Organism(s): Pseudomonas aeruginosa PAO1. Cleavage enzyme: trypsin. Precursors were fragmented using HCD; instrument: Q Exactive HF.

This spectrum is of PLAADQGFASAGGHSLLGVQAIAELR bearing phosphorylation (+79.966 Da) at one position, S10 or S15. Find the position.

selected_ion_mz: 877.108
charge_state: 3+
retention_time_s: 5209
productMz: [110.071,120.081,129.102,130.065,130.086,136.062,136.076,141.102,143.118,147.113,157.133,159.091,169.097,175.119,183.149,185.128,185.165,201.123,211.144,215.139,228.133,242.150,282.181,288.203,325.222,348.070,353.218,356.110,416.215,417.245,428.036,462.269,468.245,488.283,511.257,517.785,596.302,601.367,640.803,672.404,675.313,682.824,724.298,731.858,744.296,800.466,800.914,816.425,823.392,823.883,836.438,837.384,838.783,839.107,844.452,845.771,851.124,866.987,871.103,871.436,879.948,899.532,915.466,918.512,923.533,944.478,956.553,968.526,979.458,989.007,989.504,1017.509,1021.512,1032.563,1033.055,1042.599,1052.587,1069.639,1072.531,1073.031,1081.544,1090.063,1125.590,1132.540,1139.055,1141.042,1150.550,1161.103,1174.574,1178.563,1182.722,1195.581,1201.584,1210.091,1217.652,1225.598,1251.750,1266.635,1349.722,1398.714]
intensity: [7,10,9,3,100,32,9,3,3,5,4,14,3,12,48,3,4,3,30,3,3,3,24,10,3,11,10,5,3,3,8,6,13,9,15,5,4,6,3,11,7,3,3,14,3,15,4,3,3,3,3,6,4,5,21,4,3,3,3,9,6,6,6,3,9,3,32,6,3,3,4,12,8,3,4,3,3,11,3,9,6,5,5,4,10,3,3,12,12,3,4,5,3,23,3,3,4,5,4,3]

What is seen for b14++ at 640.803, y15++ at 800.914 and y12 at 1349.722 fits S15 and does not fit S10. So it is S15: PLAADQGFASAGGHS(+79.97)LLGVQAIAELR.

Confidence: very high, 99%
What each peak is:
m/z 110.071: imm(H)
m/z 120.081: imm(F)
m/z 157.133: LA-CO internal
m/z 175.119: y1
m/z 183.149: a2
m/z 185.128: LA internal
m/z 211.144: b2
m/z 228.133: VQ internal
m/z 282.181: b3
m/z 288.203: y2
m/z 325.222: a4
m/z 353.218: b4
m/z 417.245: y3
m/z 468.245: b5
m/z 488.283: y4
m/z 596.302: b6
m/z 601.367: y5
m/z 640.803: b14++
m/z 672.404: y6
m/z 675.313: b15-H3PO4++
m/z 724.298: b15++
m/z 731.858: b16-H3PO4++
m/z 800.466: y7
m/z 800.914: y15++
m/z 836.438: y16++
m/z 837.384: b17++
m/z 844.452: parent-H3PO4+++
m/z 871.103: parent-H2O+++
m/z 871.436: b9
m/z 879.948: y17++
m/z 899.532: y8
m/z 915.466: y18++
m/z 956.553: y9
m/z 968.526: y20-H3PO4++
m/z 979.458: b20++
m/z 989.007: y19++
m/z 989.504: y19++ M+1
m/z 1017.509: y20++
m/z 1069.639: y10
m/z 1072.531: y21-H2O++
m/z 1073.031: y21-NH3++
m/z 1081.544: y21++
m/z 1090.063: y22-H3PO4++
m/z 1125.590: y23-H3PO4++
m/z 1139.055: y22++
m/z 1161.103: y24-H3PO4++
m/z 1174.574: y23++
m/z 1182.722: y11
m/z 1201.584: y24-NH3++
m/z 1210.091: y24++
m/z 1217.652: y25-H3PO4++
m/z 1251.750: y12-H3PO4
m/z 1266.635: y25++
m/z 1349.722: y12